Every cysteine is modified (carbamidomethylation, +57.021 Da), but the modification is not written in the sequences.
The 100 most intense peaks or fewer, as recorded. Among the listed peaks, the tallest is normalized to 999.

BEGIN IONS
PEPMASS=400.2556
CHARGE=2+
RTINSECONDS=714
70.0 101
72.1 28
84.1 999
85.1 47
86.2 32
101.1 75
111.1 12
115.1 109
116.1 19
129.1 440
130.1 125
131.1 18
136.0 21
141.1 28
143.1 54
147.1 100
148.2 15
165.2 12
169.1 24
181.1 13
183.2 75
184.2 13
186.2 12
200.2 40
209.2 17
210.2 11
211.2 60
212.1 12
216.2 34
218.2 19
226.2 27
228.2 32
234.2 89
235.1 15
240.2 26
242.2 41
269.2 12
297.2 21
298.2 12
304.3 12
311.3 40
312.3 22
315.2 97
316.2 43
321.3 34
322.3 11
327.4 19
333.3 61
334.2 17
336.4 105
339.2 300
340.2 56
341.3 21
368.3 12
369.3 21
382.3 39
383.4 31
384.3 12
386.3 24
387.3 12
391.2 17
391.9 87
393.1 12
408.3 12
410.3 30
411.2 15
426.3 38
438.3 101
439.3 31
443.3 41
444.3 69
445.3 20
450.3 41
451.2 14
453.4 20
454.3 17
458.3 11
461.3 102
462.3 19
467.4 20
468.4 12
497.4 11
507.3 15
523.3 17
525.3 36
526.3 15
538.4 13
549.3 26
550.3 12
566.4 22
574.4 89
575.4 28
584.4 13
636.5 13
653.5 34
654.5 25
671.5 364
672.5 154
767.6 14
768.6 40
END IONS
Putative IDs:
1) KPIQVSK, 0.98
Modifications: none
Calculated mass: 798.4963 Da
Error: +0.4 ppm
Share of listed intensity explained: 46%
Protein: IMC sub-compartment protein ISP3 (ISP3, A0A125YUT6)
Taxon: Toxoplasma gondii
Observed mass: 798.497 Da
Order taken from the database: none
Peak labels:
ion	m/z
y1-H2O	129.1
y6	671.5
b3	339.2
y6 13C	672.5
y6++	336.4
y4	461.3
immonium P	70.0
y1	147.1
y3-H2O	315.2
y5	574.4
y2	234.2
a1	101.1
y4-NH3	444.3
y3	333.3
y4-H2O	443.3
b4-NH3	450.3
a3	311.3
b3-H2O	321.3
y2-H2O	216.2
immonium V	72.1
y5 13C	575.4
b2	226.2
b5-NH3	549.3
b5	566.4
y4-NH3 13C	445.3
y4 13C	462.3
b4-NH3 13C	451.2
b5-NH3 13C	550.3

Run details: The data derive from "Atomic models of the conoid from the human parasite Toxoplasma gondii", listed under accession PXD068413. The sample was obtained from Toxoplasma gondii. Enzyme used for proteolysis: trypsin. Acquisition instrument: Orbitrap Eclipse. Low-resolution MS/MS; allow 0.5 m/z on fragment masses.